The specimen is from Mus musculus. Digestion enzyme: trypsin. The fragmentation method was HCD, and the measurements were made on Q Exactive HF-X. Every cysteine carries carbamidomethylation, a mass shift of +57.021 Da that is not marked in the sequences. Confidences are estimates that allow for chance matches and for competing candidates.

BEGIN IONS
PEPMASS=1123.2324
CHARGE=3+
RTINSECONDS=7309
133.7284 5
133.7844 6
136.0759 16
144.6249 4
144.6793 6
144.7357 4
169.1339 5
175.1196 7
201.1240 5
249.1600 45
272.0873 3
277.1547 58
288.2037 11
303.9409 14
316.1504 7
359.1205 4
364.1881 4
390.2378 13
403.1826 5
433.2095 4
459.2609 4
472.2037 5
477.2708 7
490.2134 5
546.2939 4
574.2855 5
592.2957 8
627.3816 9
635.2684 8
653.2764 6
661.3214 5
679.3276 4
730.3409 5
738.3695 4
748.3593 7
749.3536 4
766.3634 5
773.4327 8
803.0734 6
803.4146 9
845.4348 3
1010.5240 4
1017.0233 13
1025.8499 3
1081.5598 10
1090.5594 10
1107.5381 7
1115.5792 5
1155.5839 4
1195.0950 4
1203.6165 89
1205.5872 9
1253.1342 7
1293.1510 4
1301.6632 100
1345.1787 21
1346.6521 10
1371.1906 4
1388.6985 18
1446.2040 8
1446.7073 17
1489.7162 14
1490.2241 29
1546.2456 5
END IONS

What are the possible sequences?
YILSDSSPVPEFPLAYLTSENRDVWAELR (99%)

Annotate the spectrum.
y22(2+)	1301.6632
y20(2+)	1203.6165
b2	277.1547
a2	249.1600
y26(2+) 13C	1490.2241
y23(2+)	1345.1787
y24(2+)	1388.6985
y25(2+) 13C	1446.7073
imm. Y	136.0759
y26(2+)	1489.7162
y17(2+)	1017.0233
b3	390.2378
y2	288.2037
y18-18(2+)	1081.5598
y18(2+)	1090.5594
y25(2+)	1446.2040
b5	592.2957
y6	773.4327
b7-18	748.3593
internal LSD	316.1504
b4	477.2708
y1	175.1196
y21(2+)	1253.1342
b7	766.3634
y27(2+)	1546.2456
internal LS	201.1240
internal LSDS	403.1826
b6-18	661.3214
b5-18	574.2855
y22-17(2+)	1293.1510
b6	679.3276
b4-18	459.2609
y20-17(2+)	1195.0950
y12(2+)	738.3695